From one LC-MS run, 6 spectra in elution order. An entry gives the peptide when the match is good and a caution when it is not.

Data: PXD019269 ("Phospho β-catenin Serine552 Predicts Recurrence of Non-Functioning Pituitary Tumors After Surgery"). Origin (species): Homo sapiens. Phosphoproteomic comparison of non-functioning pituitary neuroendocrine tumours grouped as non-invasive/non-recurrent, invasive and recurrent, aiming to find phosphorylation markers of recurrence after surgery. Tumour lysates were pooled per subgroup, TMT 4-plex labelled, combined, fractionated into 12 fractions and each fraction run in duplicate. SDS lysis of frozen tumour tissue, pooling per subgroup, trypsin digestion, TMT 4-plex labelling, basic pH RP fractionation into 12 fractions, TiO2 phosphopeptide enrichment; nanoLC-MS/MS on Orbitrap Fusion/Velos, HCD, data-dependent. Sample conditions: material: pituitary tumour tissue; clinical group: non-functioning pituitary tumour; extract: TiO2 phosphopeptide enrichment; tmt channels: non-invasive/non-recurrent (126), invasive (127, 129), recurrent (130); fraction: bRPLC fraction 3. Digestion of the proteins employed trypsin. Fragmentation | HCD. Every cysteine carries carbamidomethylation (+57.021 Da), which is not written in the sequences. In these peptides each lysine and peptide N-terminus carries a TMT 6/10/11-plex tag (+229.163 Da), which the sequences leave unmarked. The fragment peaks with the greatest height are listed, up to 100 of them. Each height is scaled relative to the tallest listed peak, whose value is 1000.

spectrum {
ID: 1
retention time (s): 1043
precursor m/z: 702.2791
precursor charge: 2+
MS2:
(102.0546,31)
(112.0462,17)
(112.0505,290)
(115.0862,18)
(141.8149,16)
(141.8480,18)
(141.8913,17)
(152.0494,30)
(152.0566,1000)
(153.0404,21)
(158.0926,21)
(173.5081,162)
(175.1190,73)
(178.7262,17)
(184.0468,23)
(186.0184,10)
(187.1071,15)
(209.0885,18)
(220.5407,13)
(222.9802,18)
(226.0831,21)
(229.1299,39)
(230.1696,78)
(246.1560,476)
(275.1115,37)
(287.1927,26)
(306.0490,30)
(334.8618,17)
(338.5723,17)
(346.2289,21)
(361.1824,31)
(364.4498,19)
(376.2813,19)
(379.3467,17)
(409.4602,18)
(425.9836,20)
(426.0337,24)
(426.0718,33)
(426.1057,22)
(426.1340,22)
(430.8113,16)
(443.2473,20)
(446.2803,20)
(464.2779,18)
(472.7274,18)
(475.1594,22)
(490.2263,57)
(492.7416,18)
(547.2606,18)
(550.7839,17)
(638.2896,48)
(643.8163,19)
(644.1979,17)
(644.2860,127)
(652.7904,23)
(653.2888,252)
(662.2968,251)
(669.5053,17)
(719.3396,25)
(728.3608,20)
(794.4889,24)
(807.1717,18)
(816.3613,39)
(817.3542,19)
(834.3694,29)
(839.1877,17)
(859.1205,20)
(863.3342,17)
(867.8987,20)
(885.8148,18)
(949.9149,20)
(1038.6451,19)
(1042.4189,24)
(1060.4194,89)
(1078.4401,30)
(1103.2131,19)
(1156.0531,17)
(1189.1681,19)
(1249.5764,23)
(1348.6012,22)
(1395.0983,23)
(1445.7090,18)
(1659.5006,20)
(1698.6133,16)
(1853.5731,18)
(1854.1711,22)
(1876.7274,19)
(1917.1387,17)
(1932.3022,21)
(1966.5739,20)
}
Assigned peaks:
* 175.1190 = y1 +R
* 246.1560 = y2 +A
* 361.1824 = y3 +D
* 490.2263 = y4 +E
* 863.3342 = y7 +EED
* 287.1927 = b1 +G
* 158.0926 = y1-NH3
* 229.1299 = y2-NH3
* 443.2473 = b3-H3PO4
* 816.3613 = b6-H3PO4
* 1060.4194 = b8-H3PO4
* 346.2289 = a2
* 653.2888 = precursor-H3PO4++
* 102.0546 = imm. E
* 230.1696 = tag ion
ID: GSS(+79.97)EEDEDAR, moderate or GS(+79.97)SEEDEDAR, very low
Too few site-determining ions to place the modification firmly.
Source protein: LEM domain-containing protein 2 (LEMD2, Q8NC56)
Protein positions: 137-146
Measured neutral mass: 1402.544 Da

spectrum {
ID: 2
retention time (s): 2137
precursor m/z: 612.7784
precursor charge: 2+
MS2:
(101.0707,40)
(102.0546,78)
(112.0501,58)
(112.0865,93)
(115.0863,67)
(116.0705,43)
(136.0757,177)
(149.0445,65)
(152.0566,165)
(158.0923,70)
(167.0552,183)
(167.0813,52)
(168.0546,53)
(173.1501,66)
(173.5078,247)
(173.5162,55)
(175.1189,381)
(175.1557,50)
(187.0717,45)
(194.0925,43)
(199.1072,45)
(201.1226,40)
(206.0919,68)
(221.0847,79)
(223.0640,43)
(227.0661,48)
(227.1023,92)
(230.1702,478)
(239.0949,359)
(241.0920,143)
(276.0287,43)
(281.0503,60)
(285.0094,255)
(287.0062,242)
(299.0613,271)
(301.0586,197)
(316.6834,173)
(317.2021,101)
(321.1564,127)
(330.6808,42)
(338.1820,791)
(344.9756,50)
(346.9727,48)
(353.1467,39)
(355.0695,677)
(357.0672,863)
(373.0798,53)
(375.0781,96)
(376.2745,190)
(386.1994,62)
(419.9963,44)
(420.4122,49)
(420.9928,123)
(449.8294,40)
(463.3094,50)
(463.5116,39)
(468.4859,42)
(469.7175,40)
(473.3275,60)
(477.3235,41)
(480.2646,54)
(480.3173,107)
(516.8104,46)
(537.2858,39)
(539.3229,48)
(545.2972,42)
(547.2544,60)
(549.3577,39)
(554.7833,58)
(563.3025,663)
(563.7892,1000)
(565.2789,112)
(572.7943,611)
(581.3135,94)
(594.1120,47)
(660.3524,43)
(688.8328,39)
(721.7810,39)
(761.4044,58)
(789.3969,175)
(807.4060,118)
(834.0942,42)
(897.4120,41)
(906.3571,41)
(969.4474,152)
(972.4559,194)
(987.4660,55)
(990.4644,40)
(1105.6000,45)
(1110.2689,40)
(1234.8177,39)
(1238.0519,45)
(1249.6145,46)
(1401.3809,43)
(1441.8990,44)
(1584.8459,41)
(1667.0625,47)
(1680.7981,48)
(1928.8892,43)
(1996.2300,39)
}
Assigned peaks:
* 175.1189 = y1 +R
* 338.1820 = y2 +Y
* 317.2021 = b1 +S
* 480.2646 = b2 +Y
* 158.0923 = y1-NH3
* 321.1564 = y2-NH3
* 547.2544 = y4-NH3
* 563.3025 = b3-H3PO4
* 660.3524 = b4-H3PO4
* 789.3969 = b5-H3PO4
* 563.7892 = precursor-H3PO4++
* 102.0546 = imm. E
* 112.0865 = imm. R-NH3
* 136.0757 = imm. Y
* 230.1702 = tag ion
ID: SYT(+79.97)PEYR, high
Error: -0.3 ppm
Source protein: Transformer-2 protein homolog alpha (TRA2A, Q13595)
Protein positions: 86-92
Measured neutral mass: 1223.542 Da

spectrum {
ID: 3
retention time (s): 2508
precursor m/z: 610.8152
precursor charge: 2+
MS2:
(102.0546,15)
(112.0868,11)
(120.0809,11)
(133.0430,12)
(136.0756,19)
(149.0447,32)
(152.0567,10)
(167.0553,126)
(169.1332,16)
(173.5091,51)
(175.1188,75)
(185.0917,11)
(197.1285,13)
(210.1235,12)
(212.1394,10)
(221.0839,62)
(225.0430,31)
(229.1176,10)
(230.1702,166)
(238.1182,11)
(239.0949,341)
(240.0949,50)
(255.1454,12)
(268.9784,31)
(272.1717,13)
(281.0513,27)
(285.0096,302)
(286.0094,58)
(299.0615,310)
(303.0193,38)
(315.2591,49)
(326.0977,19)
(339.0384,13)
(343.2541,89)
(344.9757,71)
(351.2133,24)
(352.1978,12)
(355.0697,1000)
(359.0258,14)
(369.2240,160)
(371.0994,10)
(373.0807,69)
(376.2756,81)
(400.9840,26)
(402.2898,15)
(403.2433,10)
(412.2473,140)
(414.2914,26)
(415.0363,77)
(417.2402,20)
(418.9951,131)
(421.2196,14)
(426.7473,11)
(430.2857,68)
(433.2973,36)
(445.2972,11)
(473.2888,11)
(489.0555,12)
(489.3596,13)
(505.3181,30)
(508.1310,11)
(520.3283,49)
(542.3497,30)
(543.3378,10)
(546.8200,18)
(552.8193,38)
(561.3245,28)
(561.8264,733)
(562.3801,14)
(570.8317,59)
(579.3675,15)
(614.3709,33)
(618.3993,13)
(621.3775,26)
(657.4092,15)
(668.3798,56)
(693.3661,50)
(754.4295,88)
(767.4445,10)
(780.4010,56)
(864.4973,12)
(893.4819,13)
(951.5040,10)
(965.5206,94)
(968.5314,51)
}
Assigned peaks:
* 175.1188 = y1 +R
* 272.1717 = y2 +P
* 369.2240 = y3 +P
* 343.2541 = b1 +L
* 430.2857 = b2 +S
* 614.3709 = b4 +PS
* 255.1454 = y2-NH3
* 351.2133 = y3-H2O
* 352.1978 = y3-NH3
* 693.3661 = y7-H3PO4
* 780.4010 = y8-H3PO4
* 754.4295 = b6-H3PO4
* 315.2591 = a1
* 402.2898 = a2
* 561.8264 = precursor-H3PO4++
* 112.0868 = imm. R-NH3
* 230.1702 = tag ion
ID: LSPSAS(+79.97)PPR, high or LSPS(+79.97)ASPPR, very low
Too few site-determining ions to place the modification firmly.
Error: -0.5 ppm
Source protein: Serine/arginine repetitive matrix protein 1 (SRRM1, Q8IYB3)
Protein positions: 388-396
Measured neutral mass: 1219.616 Da

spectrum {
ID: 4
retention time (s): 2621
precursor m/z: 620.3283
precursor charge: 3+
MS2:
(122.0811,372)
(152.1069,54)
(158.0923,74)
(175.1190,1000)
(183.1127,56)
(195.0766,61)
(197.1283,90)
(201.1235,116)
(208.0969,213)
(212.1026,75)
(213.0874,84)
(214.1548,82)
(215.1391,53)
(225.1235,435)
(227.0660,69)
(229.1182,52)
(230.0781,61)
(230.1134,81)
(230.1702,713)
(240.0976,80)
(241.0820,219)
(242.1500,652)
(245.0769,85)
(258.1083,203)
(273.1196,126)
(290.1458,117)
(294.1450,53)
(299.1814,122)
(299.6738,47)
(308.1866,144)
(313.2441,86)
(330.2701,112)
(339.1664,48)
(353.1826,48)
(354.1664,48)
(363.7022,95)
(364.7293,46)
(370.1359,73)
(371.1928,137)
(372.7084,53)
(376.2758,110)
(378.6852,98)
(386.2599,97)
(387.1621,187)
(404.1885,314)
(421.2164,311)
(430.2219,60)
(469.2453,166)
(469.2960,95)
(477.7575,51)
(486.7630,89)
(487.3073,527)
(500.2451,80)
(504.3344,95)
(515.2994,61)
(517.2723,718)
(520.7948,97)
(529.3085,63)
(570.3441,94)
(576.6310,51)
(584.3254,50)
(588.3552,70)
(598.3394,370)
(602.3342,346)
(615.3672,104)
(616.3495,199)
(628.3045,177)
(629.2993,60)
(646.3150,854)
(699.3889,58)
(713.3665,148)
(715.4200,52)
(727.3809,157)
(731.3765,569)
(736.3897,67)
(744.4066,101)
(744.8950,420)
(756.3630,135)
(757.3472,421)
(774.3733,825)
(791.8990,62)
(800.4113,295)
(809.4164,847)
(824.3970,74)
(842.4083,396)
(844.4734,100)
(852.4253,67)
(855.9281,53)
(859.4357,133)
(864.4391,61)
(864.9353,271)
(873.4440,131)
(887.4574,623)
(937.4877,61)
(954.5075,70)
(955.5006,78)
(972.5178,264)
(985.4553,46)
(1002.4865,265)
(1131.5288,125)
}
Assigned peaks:
* 175.1190 = y1 +R
* 774.3733 = y5
* 887.4574 = y6 +I
* 1131.5288 = y8 +DE
* 364.7293 = b5++
* 972.5178 = b7 +DE
* 486.7630 = b7++
* 158.0923 = y1-NH3
* 756.3630 = y5-H2O
* 757.3472 = y5-NH3
* 378.6852 = y5-H2O++
* 500.2451 = y7-NH3++
* 954.5075 = b7-H2O
* 955.5006 = b7-NH3
* 477.7575 = b7-H2O++
* 230.1702 = tag ion
ID: AALSRDEILRY(+79.97)SR, low or AALSRDEILRYS(+79.97)R, very low
Too few site-determining ions to place the modification firmly.
Measured neutral mass: 1857.963 Da

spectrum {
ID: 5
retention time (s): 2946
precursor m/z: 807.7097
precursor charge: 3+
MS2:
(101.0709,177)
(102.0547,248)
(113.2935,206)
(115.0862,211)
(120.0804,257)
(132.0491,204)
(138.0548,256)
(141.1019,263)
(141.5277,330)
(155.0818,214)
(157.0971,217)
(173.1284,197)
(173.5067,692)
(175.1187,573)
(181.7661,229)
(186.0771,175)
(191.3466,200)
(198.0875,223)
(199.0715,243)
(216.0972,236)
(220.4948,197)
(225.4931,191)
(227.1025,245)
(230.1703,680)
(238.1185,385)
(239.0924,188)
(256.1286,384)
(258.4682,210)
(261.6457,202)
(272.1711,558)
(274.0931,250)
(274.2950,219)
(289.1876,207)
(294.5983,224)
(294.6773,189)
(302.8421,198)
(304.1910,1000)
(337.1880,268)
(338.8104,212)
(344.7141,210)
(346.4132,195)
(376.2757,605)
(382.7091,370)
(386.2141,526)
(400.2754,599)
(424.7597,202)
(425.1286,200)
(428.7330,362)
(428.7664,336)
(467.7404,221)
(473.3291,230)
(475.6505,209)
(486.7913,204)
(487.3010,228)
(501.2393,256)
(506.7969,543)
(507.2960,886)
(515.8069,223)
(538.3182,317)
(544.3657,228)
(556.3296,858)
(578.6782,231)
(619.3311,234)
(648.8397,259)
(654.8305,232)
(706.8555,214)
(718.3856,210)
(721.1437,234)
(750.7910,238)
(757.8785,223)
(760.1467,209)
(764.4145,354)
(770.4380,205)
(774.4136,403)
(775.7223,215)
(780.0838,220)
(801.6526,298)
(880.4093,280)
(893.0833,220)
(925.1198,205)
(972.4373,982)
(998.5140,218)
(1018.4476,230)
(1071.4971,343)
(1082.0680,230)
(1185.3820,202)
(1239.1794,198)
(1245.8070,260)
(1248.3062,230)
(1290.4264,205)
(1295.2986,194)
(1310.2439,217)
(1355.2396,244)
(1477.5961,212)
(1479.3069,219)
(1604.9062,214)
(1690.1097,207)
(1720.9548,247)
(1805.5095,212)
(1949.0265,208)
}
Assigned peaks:
* 175.1187 = y1 +R
* 272.1711 = y2 +P
* 386.2141 = y3 +N
* 501.2393 = y4 +D
* 972.4373 = y8
* 1071.4971 = y9 +V
* 400.2754 = b2 +GL
* 556.3296 = b4-H3PO4
* 101.0709 = imm. Q
* 102.0547 = imm. E
* 230.1703 = tag ion
ID: GLSS(+79.97)PEQSPGTVEENVDNPR, high
Error: +0.5 ppm
Source protein: Ras-specific guanine nucleotide-releasing factor 2 (RASGRF2, O14827)
Protein positions: 791-810
Measured neutral mass: 2420.107 Da

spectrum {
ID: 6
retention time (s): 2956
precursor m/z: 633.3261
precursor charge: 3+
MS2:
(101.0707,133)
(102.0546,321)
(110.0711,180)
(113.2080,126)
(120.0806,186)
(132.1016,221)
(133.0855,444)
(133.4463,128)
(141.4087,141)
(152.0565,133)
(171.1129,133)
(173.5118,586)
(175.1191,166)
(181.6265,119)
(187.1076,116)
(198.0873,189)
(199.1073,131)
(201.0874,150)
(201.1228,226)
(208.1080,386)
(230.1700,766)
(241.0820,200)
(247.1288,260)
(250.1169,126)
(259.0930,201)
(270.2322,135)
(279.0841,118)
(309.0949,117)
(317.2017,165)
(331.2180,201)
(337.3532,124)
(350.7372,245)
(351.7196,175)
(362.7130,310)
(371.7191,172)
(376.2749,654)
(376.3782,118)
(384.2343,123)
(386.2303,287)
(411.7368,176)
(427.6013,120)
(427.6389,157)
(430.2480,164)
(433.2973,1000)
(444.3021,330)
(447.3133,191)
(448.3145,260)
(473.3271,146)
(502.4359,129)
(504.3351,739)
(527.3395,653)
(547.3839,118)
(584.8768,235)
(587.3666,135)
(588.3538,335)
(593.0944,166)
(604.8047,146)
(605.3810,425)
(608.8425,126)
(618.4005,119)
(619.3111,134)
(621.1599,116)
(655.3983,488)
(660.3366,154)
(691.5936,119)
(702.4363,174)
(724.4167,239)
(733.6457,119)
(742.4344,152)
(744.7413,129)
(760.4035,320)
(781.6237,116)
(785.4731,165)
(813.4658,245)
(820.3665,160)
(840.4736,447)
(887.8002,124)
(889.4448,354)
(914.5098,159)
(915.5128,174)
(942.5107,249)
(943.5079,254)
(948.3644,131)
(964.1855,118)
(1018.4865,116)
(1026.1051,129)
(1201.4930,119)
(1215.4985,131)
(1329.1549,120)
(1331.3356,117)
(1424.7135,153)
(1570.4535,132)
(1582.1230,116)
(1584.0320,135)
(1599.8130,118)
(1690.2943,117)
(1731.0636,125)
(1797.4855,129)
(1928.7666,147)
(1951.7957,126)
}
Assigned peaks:
* 376.2749 = y1 +K
* 433.2973 = y2 +G
* 504.3351 = y3 +A
* 605.3810 = y4 +T
* 702.4363 = y5 +P
* 351.7196 = y5++
* 317.2017 = b1 +S
* 527.3395 = b3 +PL
* 655.3983 = b4 +Q
* 742.4344 = b5 +S
* 813.4658 = b6 +A
* 942.5107 = b7 +E
* 587.3666 = y4-H2O
* 588.3538 = y4-NH3
* 386.2303 = y6-H3PO4++
* 724.4167 = b5-H2O
* 1424.7135 = b13-H3PO4
* 785.4731 = a6
* 914.5098 = a7
* 101.0707 = imm. Q
* 102.0546 = imm. E
* 230.1700 = tag ion
* 915.5128 = a7 isotope
* 943.5079 = b7 isotope
ID: SPLQSAESS(+79.97)PTAGK, high or SPLQSAES(+79.97)SPTAGK, very low
Too few site-determining ions to place the modification firmly.
Error: -1.8 ppm
Source protein: Testis-expressed protein 2 (TEX2, Q8IWB9)
Protein positions: 794-807
Measured neutral mass: 1896.956 Da